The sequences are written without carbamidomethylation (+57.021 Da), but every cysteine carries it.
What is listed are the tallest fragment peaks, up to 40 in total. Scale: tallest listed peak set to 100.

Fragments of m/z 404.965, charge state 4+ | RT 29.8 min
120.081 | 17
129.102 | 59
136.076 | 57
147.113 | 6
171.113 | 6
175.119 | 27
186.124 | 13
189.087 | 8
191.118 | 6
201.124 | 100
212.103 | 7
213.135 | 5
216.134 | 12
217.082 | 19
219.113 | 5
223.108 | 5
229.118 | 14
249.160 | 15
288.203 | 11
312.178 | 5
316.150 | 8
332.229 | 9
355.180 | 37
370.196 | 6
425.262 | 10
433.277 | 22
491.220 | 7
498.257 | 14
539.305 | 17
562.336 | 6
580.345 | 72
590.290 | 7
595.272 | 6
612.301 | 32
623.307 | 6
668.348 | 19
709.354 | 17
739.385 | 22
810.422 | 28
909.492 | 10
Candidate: LYSKSEVAAENHLR - almost certain, 99%
Modified residues: none
Elemental formula: C70H113N21O23
Monoisotopic mass: 1615.8318 Da
Bond coverage: 8 of 13
Protein match: Protein disulfide-isomerase A5 (PDIA5, Q14554)
Species: Homo sapiens
Order not fixed by the main ion series: L1-E6
Assignments: imm. Y (136.076); y1+ (175.119); y3++ (213.135); a2+ (249.160); y2+ (288.203); internal-SEV (316.150); y6++ (370.196); y3+ (425.262); y4+ (539.305); y5+ (668.348); y6+ (739.385); y7+ (810.422); y8+ (909.492)

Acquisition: Organism of origin: Homo sapiens. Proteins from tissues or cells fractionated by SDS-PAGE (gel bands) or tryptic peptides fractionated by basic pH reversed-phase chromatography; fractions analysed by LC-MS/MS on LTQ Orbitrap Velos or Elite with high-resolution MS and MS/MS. Sample conditions: clinical group: histologically normal; time: fetal; material: liver; extract: basic reversed-phase peptide fractionation; method: basic reversed-phase fractionation, LTQ Orbitrap Elite; fraction: 18. The fragments were produced by HCD.